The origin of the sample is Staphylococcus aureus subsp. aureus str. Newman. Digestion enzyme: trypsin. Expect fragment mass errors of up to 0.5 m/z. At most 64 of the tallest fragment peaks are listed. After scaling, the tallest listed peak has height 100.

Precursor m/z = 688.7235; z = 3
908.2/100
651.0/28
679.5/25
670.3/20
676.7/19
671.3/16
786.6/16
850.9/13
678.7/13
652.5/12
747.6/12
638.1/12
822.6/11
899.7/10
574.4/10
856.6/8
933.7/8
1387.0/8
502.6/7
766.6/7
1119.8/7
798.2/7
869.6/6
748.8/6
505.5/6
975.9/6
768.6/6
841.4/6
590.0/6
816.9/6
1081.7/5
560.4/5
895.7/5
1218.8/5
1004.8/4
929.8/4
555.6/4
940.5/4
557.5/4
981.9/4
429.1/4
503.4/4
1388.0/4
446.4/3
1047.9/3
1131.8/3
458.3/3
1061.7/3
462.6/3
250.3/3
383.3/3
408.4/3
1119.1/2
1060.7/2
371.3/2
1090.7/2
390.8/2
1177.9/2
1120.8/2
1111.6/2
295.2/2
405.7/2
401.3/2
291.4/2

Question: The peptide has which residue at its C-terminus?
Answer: K, lysine.

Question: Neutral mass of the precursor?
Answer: 2063.149 Da = 3 × (m/z − 1.00728).

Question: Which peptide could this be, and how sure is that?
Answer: IK[Label:13C(6)15N(2)]NEGQPAVDAWLETLK[Label:13C(6)15N(2)]K[Label:13C(6)15N(2)]
Estimated confidence: confident

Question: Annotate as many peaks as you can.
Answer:
| m/z | ion |
|---|---|
| 291.4 | y2 |
| 505.5 | y4 |
| 933.7 | y7 |
| 1004.8 | y8 |
| 1119.8 | y9 |
| 560.4 | y9++ |
| 1218.8 | y10 |
| 1387.0 | y12 |
| 786.6 | y14++ |
| 850.9 | y15++ |
| 908.2 | y16++ |
| 250.3 | b2 |
| 678.7 | b6 |
| 1060.7 | b10 |
| 1131.8 | b11 |
| 557.5 | b11-H2O++ |
| 747.6 | y6 or a7 |
| 1120.8 | y9 13C |
| 1388.0 | y12 13C |

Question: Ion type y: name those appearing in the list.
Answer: y2, y4, y7, y8, y9, y10, y12, y14, y15 and y16.

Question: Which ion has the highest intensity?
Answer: At m/z 908.2 the ion is y16++, which denotes the last 16 residues (NEGQPAVDAWLETLKK), charge 2+.

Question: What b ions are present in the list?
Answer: b2, b6, b10 and b11.